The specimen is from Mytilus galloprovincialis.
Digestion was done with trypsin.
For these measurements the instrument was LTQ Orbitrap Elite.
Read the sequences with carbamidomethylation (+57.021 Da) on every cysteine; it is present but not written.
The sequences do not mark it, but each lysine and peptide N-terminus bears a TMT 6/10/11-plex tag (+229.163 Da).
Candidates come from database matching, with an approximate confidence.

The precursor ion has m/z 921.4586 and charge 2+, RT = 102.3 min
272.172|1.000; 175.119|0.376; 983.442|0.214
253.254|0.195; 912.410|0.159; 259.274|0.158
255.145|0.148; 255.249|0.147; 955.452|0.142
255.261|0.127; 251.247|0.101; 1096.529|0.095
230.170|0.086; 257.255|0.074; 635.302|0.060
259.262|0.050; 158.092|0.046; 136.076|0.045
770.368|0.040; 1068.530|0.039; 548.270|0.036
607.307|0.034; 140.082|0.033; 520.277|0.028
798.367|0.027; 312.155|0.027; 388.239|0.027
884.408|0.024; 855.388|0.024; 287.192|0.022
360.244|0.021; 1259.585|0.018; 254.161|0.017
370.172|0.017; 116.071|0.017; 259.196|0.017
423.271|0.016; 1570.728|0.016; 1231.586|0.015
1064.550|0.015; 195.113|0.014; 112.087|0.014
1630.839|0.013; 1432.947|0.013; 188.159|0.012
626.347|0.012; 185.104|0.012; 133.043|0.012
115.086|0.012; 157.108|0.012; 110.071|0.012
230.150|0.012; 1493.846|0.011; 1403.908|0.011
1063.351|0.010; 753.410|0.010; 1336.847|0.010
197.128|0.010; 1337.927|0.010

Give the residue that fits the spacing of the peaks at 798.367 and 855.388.
Observed difference: 57.021. Matching residue: glycine (G). Residue mass: 57.021.

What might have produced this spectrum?
GTCSYGGAIYPVDPR
Confidence: very high

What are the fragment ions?
- y2, 272.172
- y1, 175.119
- b8, 983.442
- b7, 912.410
- y2-NH3, 255.145
- a8, 955.452
- b9, 1096.529
- tag ion, 230.170
- b4, 635.302
- y1-NH3, 158.092
- immonium Y, 136.076
- a5, 770.368
- a9, 1068.530
- b3, 548.270
- a4, 607.307
- a3, 520.277
- b5, 798.367
- int(PVD), 312.155
- b2, 388.239
- a7, 884.408
- b6, 855.388
- b1, 287.192
- a2, 360.244
- b10, 1259.585
- y2-H2O, 254.161
- y3-NH3, 370.172
- a1, 259.196
- b13, 1570.728
- immonium R-NH3, 112.087
- immonium C(cam), 133.043
- y1-H2O, 157.108
- int(PV), 197.128

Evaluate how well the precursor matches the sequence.
The calculated m/z comes out at 921.4563, for an error of +2.5 ppm.

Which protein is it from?
Uncharacterized protein (MGAL_10B090098, A0A8B6EVL5), residues 87 to 101.

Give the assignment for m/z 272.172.
The ion at m/z 272.172 is y2, corresponding to the last 2 residues (PR), charge 1+.